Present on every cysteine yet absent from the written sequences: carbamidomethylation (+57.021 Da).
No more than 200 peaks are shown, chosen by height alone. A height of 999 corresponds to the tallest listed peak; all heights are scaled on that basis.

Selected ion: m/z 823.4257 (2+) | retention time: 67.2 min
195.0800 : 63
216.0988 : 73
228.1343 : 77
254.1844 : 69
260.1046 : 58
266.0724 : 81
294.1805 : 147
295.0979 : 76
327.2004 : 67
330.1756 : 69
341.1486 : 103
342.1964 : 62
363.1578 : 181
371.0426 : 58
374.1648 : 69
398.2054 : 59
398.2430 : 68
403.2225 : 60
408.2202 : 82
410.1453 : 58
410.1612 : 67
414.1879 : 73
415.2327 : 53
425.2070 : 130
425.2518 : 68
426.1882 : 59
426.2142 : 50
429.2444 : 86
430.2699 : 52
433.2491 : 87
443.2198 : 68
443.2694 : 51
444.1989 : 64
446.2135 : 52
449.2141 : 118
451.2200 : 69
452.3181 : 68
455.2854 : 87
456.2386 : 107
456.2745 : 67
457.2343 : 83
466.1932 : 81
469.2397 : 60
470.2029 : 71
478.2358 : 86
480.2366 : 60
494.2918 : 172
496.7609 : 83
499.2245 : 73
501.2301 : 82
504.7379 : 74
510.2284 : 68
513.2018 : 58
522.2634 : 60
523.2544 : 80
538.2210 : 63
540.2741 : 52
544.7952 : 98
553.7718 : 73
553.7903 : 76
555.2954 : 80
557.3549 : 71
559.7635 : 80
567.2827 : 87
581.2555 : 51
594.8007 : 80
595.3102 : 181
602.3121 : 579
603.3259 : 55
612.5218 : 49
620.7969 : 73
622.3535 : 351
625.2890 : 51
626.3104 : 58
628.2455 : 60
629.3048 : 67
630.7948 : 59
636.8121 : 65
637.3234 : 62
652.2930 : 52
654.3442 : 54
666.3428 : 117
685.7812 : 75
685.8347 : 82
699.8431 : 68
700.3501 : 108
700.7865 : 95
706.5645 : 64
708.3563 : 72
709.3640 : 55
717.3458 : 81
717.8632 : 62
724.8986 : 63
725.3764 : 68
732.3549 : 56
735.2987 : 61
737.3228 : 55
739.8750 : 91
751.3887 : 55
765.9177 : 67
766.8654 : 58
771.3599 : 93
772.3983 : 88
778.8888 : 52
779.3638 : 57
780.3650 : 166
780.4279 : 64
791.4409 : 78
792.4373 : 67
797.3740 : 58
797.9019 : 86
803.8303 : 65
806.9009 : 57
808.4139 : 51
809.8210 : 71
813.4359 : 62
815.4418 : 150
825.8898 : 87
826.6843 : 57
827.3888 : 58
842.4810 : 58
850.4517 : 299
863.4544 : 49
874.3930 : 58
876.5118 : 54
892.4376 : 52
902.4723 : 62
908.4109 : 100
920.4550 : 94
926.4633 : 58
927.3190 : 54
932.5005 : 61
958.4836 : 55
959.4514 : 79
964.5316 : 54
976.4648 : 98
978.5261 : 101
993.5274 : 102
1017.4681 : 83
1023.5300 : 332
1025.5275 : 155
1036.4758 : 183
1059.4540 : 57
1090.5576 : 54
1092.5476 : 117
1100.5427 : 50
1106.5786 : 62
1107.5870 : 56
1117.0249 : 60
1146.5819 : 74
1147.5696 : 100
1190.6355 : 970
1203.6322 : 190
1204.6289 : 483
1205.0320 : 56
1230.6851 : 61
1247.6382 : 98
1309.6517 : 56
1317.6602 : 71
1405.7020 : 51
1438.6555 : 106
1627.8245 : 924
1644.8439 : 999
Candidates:
#1 QLSNPQQEVQSIFK (confidence 0.99)
Elemental formula: C72H116N20O24
Calculated mass: 1644.8471 Da
Error: -6.2 ppm
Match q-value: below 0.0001
Stretches of unproven order: Q1-S3, E8-V9, S11-I12, F13-K14
Labelled peaks: 294.1805 y2; 425.2070 b4-H2O; 426.1882 b4-NH3; 426.2142 b4-H2O M+1; 443.2198 b4; 494.2918 y4; 522.2634 b5-H2O; 523.2544 b5-NH3; 540.2741 b5; 544.7952 y9-H2O++; 553.7903 y9++; 602.3121 y10++; 622.3535 y5; 779.3638 b7-NH3; 850.4517 y7; 908.4109 b8-NH3; 978.5261 y8; 1106.5786 y9; 1107.5870 y9 M+1; 1203.6322 y10; 1317.6602 y11
Probable co-eluting peptide: VINEPTAAALAYGLDK, charge 2, m/z 823.43; its peaks: 327.2004 b3; 456.2386 b4; 666.3428 y6; 725.3764 b7; 1190.6355 y12

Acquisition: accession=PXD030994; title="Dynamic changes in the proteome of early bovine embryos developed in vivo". This one is from Bos taurus. Recorded for this sample: strain: Holstein (donor dams); material: pooled embryos; setting: developed in vivo; time: blastocyst. Proteolytic enzyme: trypsin. Mass spectrometer used: timsTOF Pro.